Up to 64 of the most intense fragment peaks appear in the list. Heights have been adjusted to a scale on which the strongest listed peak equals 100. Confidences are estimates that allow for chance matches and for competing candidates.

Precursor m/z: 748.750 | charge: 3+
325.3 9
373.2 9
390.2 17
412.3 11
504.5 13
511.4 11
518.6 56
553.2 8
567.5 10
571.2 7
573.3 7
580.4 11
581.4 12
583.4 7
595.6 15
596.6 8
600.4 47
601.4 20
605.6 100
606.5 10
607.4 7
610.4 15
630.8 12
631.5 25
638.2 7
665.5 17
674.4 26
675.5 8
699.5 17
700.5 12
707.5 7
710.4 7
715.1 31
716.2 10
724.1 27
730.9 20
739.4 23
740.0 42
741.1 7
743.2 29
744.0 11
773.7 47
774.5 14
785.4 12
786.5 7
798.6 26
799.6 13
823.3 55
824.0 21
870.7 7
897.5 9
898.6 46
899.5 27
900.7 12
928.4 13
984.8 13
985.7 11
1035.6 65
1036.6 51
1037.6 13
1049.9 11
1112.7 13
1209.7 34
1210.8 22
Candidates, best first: {"EATRDIVLHPGASVVVPINEK": 0.99}
Intensity explained: 62% | Cleavages seen: 12 of 20 | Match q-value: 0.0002 | Protein match: NUDIX hydrolase (Ccel_1753, B8I2W1) | Protein positions: 33-53 | Measured neutral mass: 2243.228 Da
What each peak is: 390.2 y3, 518.6 b9++, 573.3 b5, 583.4 y5-NH3, 595.6 b11++, 600.4 y5, 601.4 y5 isotope, 605.6 y12++, 630.8 b12++, 699.5 y6, 715.1 b14-H2O++, 724.1 b14++, 773.7 b15++, 785.4 b7, 786.5 b7 isotope, 798.6 y7, 799.6 y7 isotope, 823.3 b16++, 870.7 a8, 897.5 y8, 898.6 b8, 899.5 b8 isotope, 928.4 b18++, 1035.6 b9, 1036.6 b9 isotope, 1112.7 y11, 1209.7 y12, 1210.8 y12 isotope

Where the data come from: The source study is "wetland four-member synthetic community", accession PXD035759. Conditions of this sample: organism: Ruminiclostridium cellulolyticum + Desulfovibrio vulgaris + Methanospirillum hungatei + Methanosaeta concilii; strain: H10 + Hildenborough + JF-1 + GP6; material: cells (quad-culture cell pellet); medium: modified VM medium with 10 g/L cellulose. Digest: trypsin. Instrument = LTQ Orbitrap Elite; fragmentation = HCD. MS2 resolution: low (0.5 m/z tolerance).